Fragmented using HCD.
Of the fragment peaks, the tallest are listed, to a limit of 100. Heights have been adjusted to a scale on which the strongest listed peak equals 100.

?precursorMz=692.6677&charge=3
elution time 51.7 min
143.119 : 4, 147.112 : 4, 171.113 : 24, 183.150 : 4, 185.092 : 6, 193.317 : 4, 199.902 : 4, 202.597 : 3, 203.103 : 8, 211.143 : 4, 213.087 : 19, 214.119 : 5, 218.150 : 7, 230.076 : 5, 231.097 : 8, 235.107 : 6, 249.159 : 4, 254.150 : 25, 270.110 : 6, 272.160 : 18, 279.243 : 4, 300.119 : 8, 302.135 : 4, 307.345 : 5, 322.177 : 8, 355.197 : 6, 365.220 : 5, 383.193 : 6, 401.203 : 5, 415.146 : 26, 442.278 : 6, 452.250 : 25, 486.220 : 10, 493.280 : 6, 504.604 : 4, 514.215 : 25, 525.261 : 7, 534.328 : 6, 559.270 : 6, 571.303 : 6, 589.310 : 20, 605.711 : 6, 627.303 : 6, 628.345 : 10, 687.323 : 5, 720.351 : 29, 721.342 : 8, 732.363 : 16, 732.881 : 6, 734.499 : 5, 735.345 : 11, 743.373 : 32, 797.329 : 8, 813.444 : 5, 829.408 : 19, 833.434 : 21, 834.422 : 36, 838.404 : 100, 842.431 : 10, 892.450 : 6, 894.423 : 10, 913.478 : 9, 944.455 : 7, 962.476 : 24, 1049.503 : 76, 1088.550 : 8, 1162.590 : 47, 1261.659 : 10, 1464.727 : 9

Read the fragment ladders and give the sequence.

The precursor at m/z 692.6677, charge 3+, has a neutral mass of 2074.981 Da.

y ladder, starting at 19.018 for water plus a proton, read from the C-terminus:
y1 147.112: +128.094 = K
y2 218.150: +71.038 = A
y3 365.220: +147.070 = F
y4 452.250: +87.030 = S
y5 589.310: +137.060 = H
y6 720.351: +131.041 = M
y7 833.434: +113.083 = L/I
y8 962.476: +129.042 = E
y9 1049.503: +87.027 = S
y10 1162.590: +113.087 = L/I
y11 1261.659: +99.069 = V
Taking the last y ion from MH+ leaves 814.33 = a stretch of undetermined residues

From a start of one proton (1.007), the b ions read from the N-terminal end:
b2 171.113: +170.106 = possibly A + V, or G + L/I
b3 272.160: +101.047 = T
b4 401.203: +129.043 = E

Given the precursor mass, the b ion at 401.203 and the y ion at 1261.659 break bonds that are 414.13 apart: a stretch of undetermined residues

These steps get as far as <170.106>TE<414.13>VLSELMHSFAK, leaving the gaps open. L is written for L/I.

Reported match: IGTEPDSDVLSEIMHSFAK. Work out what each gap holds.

- IG: calculated 170.106, observed 170.106
- PDSD: calculated 414.139, observed 414.13
The whole peptide comes to 2074.988 Da, against 2074.981 measured.

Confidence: 0.99
Interpreted peaks:
838.40: y15^2
1049.50: y9
1162.59: y10
720.35: y6
415.15: PDSD internal
452.25: y4
254.15: b3-18
514.22: PDSDV internal
962.48: y8
171.11: b2
833.43: y7
589.31: y5
213.09: PD internal
272.16: b3
732.36: y13^2
1261.66: y11
797.33: b8-18
231.10: TE internal
300.12: PDS internal
203.10: TE-28 internal
218.15: y2
525.26: y9^2
383.19: b4-18
571.30: y5-18
185.09: PD-28 internal
235.11: SF internal
365.22: y3
401.20: b4
302.14: SDV internal
147.11: y1
143.12: a2